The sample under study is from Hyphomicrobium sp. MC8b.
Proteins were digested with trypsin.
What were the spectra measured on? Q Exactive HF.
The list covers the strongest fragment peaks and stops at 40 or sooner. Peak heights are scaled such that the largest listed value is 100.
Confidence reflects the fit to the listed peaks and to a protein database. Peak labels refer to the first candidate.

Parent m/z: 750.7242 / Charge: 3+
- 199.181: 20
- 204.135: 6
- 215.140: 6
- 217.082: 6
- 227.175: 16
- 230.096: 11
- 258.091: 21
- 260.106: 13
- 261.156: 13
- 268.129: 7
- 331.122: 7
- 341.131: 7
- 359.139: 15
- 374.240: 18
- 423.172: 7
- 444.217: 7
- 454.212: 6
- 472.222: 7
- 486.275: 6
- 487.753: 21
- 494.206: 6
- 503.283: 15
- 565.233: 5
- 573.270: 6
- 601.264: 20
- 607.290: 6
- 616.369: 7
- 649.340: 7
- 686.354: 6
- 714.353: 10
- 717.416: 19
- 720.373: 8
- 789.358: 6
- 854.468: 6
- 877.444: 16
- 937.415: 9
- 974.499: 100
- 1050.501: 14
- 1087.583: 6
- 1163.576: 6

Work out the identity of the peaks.
204.14 -> y2 +GK, 261.16 -> y3 +G, 374.24 -> y4 +L, 503.28 -> y5 +E, 616.37 -> y6 +L, 717.42 -> y7 +T, 877.44 -> y8 +C(cam), 974.50 -> y9 +P, 487.75 -> y9(2+), 1087.58 -> y10 +I, 227.18 -> b2 +LI, 486.28 -> b4 +MQ, 649.34 -> b5 +Y, 720.37 -> b6 +A, 1050.50 -> b9 +SEN, 1163.58 -> b10 +I, 199.18 -> a2, 215.14 -> int(TL), 217.08 -> int(SE), 230.10 -> int(PC(cam)-CO), 258.09 -> int(PC(cam)), 260.11 -> int(MQ), 331.12 -> int(SEN), 341.13 -> int(PC(cam)T-H2O), 359.14 -> int(PC(cam)T), 423.17 -> int(MQY), 472.22 -> int(IPC(cam)T), 494.21 -> int(MQYA), 601.26 -> int(PC(cam)TLE), 714.35 -> int(PC(cam)TLEL)

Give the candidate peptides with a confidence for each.
LIMQYASENIIPC(cam)TLELGGK
How sure: very strong, 99%

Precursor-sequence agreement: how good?
Taking 750.7218 as the calculated m/z, the error equals +3.2 ppm.